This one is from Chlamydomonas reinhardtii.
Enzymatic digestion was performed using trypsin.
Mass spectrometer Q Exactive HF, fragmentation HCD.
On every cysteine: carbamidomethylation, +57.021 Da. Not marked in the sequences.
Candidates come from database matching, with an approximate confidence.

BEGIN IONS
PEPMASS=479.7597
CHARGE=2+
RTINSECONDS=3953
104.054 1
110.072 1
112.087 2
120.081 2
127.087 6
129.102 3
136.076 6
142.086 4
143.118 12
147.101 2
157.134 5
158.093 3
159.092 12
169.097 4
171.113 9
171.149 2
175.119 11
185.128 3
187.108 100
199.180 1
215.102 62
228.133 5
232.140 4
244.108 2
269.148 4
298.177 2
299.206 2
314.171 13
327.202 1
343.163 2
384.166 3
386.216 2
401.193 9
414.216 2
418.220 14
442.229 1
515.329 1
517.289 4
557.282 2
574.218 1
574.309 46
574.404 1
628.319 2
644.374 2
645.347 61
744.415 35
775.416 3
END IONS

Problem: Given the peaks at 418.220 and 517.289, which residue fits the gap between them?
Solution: For a gap of 99.069, the match is valine (V), with residue mass 99.068.

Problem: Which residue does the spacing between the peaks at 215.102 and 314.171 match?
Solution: The observed gap, 99.069, agrees with the residue mass of valine (V), 99.068.

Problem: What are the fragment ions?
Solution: {"y(1)": 175.119, "y(2)": 232.140, "y(3)": 418.220, "y(4)": 517.289, "y(5)": 574.309, "y(6)": 645.347, "y(7)": 744.415, "b(2)": 215.102, "b(3)": 314.171, "b(5)": 442.229, "y(1)-NH3": 158.093, "y(3)-NH3": 401.193, "y(5)-NH3": 557.282, "y(6)-NH3": 628.319, "a(2)": 187.108, "internal VA-CO": 143.118, "internal VA": 171.113, "internal VAG": 228.133, "internal WG": 244.108, "internal VVAG": 327.202, "internal AGVW": 414.216, "imm. R-NH3": 112.087, "imm. W": 159.092}

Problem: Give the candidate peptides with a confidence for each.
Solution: DVVAGVWGR
Probability correct: 0.99

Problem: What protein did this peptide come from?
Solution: Uncharacterized protein (CHLRE_01g017650v5, A0A2K3E5X9), residues 175 to 183.